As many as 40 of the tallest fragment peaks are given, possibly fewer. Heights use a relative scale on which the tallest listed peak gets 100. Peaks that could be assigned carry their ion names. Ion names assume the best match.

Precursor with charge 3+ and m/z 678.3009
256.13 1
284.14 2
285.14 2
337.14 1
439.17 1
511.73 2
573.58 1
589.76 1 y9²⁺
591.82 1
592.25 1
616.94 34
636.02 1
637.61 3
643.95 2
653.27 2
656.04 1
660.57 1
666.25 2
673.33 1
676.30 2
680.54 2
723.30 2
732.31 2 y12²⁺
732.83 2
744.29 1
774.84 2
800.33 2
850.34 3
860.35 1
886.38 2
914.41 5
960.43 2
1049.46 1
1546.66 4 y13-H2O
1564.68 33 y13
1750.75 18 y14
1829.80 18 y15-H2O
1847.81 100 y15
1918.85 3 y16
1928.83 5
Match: NAPWTNGNEHENEHQQK, probability 0.90
PTMs: none; Molecular formula: C84H121N29O31; Calculated mass: 2031.8783 Da; Bond coverage: 6 of 16; Order not fixed by the main ion series: N6-N8, E9-K17

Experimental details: Sample origin: Adineta vaga. Recorded for this sample: material: whole animal soluble protein extract. Protein digestion was performed with trypsin. Instrument: timsTOF Pro.